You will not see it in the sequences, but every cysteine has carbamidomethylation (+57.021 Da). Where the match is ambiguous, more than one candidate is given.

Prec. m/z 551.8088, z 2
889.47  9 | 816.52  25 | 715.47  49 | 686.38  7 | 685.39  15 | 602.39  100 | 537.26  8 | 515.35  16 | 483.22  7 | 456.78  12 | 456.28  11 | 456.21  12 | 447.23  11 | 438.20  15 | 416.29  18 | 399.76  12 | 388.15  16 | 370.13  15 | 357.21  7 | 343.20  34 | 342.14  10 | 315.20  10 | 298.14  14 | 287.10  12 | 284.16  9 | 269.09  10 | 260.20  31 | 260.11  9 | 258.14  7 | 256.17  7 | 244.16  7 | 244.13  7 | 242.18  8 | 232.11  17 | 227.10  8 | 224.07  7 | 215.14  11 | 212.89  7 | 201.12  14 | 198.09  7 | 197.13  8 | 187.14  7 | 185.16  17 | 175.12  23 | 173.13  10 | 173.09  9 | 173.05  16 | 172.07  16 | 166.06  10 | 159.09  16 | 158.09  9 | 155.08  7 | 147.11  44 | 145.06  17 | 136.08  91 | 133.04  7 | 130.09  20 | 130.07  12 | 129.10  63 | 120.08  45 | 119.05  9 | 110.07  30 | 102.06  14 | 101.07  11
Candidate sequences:
1) DGNTLSVGVIK (confidence 99%)
Modified residues: none | Chemical formula: C47H83N13O17 | Monoisotopic mass: 1101.6030 Da | Mass error: +0.1 ppm | Intensity explained: 49% | Backbone bonds with an ion: 8 of 10 | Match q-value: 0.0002 | Source protein: Immunity-related GTPase family M protein 2 (Irgm2, A0A140LIF8) | Protein positions: 25-35
Peak assignments:
602.39 → y6
129.10 → y1-H2O
715.47 → y7
147.11 → y1
343.20 → internal-SVGV
260.20 → y2
816.52 → y8
130.09 → y1-NH3
416.29 → y4
145.06 → a2
515.35 → y5
173.05 → b2
388.15 → b4
370.13 → b4-H2O
399.76 → y8-H2O++
287.10 → b3
456.78 → y9-H2O++
269.09 → b3-H2O
242.18 → y2-H2O
256.17 → internal-VGV
483.22 → b5-H2O
357.21 → internal-LSVG
244.13 → internal-SVG

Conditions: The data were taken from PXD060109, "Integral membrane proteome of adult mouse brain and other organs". Organism: Mus musculus. Recorded for this sample: genotype: wild type; material: intestine; extract: integral membrane fraction (carbonate-extracted); time: adult. The digestion used trypsin.